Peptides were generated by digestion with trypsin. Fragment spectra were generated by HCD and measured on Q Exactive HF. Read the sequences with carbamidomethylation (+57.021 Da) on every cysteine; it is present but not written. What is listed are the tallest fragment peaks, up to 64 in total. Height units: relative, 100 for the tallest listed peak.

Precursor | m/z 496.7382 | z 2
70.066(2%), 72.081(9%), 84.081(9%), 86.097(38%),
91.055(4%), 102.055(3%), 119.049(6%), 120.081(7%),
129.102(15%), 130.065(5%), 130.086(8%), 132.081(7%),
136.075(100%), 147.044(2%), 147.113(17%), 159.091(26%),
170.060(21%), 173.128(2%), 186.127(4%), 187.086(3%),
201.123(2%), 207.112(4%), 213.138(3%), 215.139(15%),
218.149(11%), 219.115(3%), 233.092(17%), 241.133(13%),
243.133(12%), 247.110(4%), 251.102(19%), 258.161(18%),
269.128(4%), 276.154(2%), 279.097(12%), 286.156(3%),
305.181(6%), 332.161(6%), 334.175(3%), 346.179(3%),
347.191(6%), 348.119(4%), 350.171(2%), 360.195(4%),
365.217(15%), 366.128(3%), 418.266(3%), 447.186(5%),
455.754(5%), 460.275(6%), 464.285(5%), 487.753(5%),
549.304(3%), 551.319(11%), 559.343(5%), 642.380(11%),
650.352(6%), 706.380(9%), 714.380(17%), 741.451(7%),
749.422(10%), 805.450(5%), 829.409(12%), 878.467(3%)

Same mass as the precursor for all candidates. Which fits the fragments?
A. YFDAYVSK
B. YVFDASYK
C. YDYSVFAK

C fits best.

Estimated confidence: 99%
Ions assigned: immonium V = 72.081, immonium K-NH3 = 84.081, immonium F = 120.081, y1-H2O = 129.102, y1-NH3 = 130.086, immonium Y = 136.075, y1 = 147.113, y2-NH3 = 201.123, y2 = 218.149, int(FA) = 219.115, a2 = 251.102, b2 = 279.097, int(YSV-H2O) = 332.161, int(SVF) = 334.175, int(DYS-H2O) = 348.119, int(YSV) = 350.171, y3 = 365.217, int(DYS) = 366.128, y4 = 464.285, y5 = 551.319, y6 = 714.380, y7 = 829.409
Another precursor seems to contribute: WVM(ox)VLAEK [z=2] - y2 = 276.154, b2 = 286.156, y3 = 347.191, y4 = 460.275, y5 = 559.343, y6 = 706.380, y7 = 805.450